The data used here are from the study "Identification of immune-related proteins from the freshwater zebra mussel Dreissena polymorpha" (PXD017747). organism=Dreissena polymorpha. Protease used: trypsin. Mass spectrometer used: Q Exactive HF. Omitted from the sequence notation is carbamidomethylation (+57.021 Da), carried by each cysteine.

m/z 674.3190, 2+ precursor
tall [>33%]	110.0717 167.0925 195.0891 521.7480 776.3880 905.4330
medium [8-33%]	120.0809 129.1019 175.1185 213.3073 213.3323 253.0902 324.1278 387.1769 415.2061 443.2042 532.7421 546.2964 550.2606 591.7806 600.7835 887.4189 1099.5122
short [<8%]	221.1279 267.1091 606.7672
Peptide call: FTGHETEAAQTR
Match confidence: 99%
Modifications: none
Molecular formula: C56H86N18O21
Monoisotopic mass: 1346.6215 Da
Cleavages seen: 7 of 11
Order not shown by the fragments: T6-E7, A8-T11
Assigned peaks: 110.0717: imm H; 120.0809: imm F; 167.0925: int GH-28; 175.1185: y1; 195.0891: int GH; 221.1279: a2; 267.1091: int HE; 324.1278: int GHE; 415.2061: a4; 443.2042: b4; 521.7480: y9(2+); 546.2964: y5; 550.2606: y10(2+); 591.7806: y11-18(2+); 600.7835: y11(2+); 776.3880: y7; 887.4189: y8-18; 905.4330: y8; 1099.5122: y10